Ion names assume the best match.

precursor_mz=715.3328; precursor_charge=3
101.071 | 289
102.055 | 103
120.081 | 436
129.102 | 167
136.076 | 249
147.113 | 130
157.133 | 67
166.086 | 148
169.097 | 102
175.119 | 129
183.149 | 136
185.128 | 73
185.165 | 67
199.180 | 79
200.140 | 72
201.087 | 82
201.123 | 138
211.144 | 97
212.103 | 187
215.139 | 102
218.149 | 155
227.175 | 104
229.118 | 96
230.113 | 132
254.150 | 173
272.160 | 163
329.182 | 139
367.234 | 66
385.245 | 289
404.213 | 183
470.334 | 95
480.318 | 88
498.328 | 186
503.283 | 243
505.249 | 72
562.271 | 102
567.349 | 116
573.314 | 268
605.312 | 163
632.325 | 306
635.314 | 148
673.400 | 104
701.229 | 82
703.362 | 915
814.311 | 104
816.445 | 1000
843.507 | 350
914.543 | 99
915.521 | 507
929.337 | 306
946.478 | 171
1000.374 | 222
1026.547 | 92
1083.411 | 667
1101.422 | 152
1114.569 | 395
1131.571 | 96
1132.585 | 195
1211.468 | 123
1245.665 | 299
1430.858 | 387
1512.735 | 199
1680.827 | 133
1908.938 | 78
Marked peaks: Imm-Q 101.071, Imm-E 102.055, Imm-F 120.081, y1-H2O 129.102, y1 147.113, int LA-CO 157.133, a2 183.149, int LA 185.128, y2-H2O 200.140, int AE 201.087, y2-NH3 201.123, b2 211.144, int TQ-H2O 212.103, y2 218.149, int EV 229.118, int TQ 230.113, y3-H2O 329.182, y4 404.213, y5 503.283, b4 505.249, b5 562.271, y6 632.325, int PM(+15.99)FGC(+47.98)T 701.229, y7 703.362, b7 814.311, y8 816.445, y9 915.521, b8 929.337, b9 1000.374, y10-NH3 1026.547, b10-H2O 1083.411, b10 1101.422, b11-H2O 1211.468
What it could be:
* LPM(+15.99)FGC(+47.98)TDATQVLAEVGEAK | highly likely
Monoisotopic mass: 2142.9813 Da
Bonds covered: 15 of 19
From protein: Ribulose bisphosphate carboxylase small subunit, chloroplastic (LOC107771723, Q84QE5)
Precursor neutral mass: 2142.977 Da

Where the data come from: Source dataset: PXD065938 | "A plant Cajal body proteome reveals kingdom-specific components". Sample: Nicotiana benthamiana. Recorded for this sample: material: leaf nuclear fractions and isolated Cajal bodies; extract: fluorescence-activated sorted nuclei and particles, crosslink reversed; method: label-free, Orbitrap Exploris 480, top20 HCD; pooled peak list. Proteins were subjected to digestion with trypsin. Peaks come from MaxQuant's processed lists, in which most multiply charged fragments are given as 1+.